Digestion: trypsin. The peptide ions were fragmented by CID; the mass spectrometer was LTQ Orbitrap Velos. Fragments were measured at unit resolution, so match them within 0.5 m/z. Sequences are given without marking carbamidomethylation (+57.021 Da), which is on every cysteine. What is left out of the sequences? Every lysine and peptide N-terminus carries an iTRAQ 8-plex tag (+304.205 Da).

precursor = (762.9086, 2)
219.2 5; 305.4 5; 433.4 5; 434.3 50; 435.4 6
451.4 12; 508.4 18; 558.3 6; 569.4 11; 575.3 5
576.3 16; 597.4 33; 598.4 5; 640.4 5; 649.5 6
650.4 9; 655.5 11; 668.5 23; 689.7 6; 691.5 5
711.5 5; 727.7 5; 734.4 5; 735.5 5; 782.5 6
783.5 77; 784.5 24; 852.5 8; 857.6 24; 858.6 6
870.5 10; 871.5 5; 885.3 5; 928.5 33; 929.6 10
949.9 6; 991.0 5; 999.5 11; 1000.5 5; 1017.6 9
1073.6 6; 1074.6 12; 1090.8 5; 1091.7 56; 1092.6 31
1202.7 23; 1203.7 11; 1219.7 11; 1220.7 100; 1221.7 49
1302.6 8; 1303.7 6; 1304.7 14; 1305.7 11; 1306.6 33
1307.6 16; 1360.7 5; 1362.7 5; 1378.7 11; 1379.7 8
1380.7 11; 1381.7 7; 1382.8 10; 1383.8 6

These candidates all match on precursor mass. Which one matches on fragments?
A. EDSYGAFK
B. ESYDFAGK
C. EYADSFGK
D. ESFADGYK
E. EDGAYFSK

C
b and y ions matched to peaks: 5 for A, 6 for B, 13 for C, 6 for D and 4 for E.

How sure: very strong, 99%
Explained peaks:
y1-H2O+: 433.4
b1+: 434.3
b1+ isotope: 435.4
y1+: 451.4
y2+: 508.4
a2+: 569.4
b2+: 597.4
b2+ isotope: 598.4
a3+: 640.4
b3-H2O+: 650.4
y3+: 655.5
b3+: 668.5
b4+: 783.5
b4+ isotope: 784.5
b5-H2O+: 852.5
y5+: 857.6
y5+ isotope: 858.6
b5+: 870.5
b5+ isotope: 871.5
y6+: 928.5
y6+ isotope: 929.6
b6-H2O+: 999.5
b6-H2O+ isotope: 1000.5
b6+: 1017.6
y7-H2O+: 1073.6
b7+: 1074.6
y7+: 1091.7
y7+ isotope: 1092.6